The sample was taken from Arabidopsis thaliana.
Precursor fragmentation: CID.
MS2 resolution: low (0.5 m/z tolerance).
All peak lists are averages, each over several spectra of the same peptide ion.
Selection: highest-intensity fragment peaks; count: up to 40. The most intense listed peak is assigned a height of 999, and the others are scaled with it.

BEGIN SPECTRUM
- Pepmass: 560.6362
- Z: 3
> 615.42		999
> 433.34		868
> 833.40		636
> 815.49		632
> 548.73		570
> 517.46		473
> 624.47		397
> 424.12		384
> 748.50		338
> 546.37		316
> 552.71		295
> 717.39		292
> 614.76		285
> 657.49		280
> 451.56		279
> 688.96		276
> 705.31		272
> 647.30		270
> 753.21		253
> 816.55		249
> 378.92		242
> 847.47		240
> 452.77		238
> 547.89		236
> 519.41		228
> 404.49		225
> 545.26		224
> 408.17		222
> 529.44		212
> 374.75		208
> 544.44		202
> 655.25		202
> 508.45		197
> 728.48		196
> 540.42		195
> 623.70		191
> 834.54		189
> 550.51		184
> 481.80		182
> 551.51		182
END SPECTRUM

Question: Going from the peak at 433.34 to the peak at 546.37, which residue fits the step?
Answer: Gap of 113.03 observed, consistent with residue mass 113.08 for leucine or isoleucine (L/I).

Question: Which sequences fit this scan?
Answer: (+304.21)-VIAC(+57.02)VGETLEER
ID confidence: 0.99

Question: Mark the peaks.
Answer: y3 at 433.34, y4 at 546.37, y5 at 647.30, y7 at 833.40, b1 at 404.49, b4 at 748.50, b5 at 847.47, b9²⁺ at 624.47, b10²⁺ at 688.96, b9-H2O²⁺ at 615.42, b2 or b7²⁺ at 517.46, y7 13C at 834.54